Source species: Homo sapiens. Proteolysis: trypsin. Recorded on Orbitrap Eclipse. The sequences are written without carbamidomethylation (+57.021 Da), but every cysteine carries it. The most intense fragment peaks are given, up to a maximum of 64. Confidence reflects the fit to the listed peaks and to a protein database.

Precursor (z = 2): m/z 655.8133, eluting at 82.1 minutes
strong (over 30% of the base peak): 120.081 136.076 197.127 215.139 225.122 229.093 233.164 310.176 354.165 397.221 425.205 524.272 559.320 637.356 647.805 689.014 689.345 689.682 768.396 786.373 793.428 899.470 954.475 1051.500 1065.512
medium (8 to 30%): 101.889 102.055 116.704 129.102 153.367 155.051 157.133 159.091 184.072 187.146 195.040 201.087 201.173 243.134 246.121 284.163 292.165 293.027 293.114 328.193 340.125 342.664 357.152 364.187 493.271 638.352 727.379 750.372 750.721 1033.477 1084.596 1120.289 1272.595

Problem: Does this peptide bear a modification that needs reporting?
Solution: No, none.

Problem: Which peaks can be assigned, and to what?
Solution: 129.10 [y1-H2O], 136.08 [imm Y], 159.09 [imm W], 229.09 [b2], 292.17 [y2-H2O], 310.18 [y2], 340.13 [b3-NH3], 357.15 [b3], 425.21 [y3], 524.27 [y4], 637.36 [y5], 768.40 [y6], 954.48 [y7], 1065.51 [y8-NH3]

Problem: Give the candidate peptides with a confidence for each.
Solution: NNQWMIVDYK 99%

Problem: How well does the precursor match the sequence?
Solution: Calculated m/z: 655.8135; error: -0.4 ppm.

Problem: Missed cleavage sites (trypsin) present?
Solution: Zero.

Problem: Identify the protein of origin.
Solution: Putative phospholipase B-like 2 (PLBD2, Q8NHP8), residues 375 to 384.